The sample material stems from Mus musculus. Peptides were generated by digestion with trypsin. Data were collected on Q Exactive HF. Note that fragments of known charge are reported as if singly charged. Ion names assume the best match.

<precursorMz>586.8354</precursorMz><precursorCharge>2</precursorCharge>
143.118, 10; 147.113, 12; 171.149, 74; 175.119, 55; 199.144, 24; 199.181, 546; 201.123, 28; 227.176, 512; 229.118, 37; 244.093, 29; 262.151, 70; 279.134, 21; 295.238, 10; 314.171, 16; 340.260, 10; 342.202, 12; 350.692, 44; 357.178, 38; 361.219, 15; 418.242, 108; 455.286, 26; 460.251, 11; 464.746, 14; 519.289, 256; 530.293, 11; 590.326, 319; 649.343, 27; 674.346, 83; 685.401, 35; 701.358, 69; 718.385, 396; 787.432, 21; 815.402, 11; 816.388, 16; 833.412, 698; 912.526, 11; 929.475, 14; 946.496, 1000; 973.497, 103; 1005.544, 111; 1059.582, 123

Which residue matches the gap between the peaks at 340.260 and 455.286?
The residue matching the gap of 115.026 is aspartate (D), residue mass 115.027.

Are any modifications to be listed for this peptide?
Nope.

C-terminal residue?
R = arginine.

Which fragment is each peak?
ion	m/z
y1	175.119
y2	262.151
y3	361.219
y4	418.242
y5	519.289
y6	590.326
y7	718.385
y8	833.412
y9	946.496
y10	1059.582
y10++	530.293
b2	227.176
b3	340.260
b4	455.286
y7-NH3	701.358
y7-H2O++	350.692
y8-H2O	815.402
y8-NH3	816.388
y9-NH3	929.475
y9-H2O++	464.746
a2	199.181
int LD-CO	201.123
int LD	229.118
int DQ	244.093
int LLD	342.202
int LDQ	357.178

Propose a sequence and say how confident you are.
ILLDQATGVSR
ID confidence: 0.99

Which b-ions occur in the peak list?
b2, b3 and b4.

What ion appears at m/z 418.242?
m/z 418.242: y4, the last 4 residues (GVSR), charge 1+.

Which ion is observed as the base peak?
The peak at m/z 946.496 is assigned to y9, which represents the last 9 residues (LDQATGVSR), charge 1+.

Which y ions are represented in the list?
y1, y2, y3, y4, y5, y6, y7, y8, y9 and y10.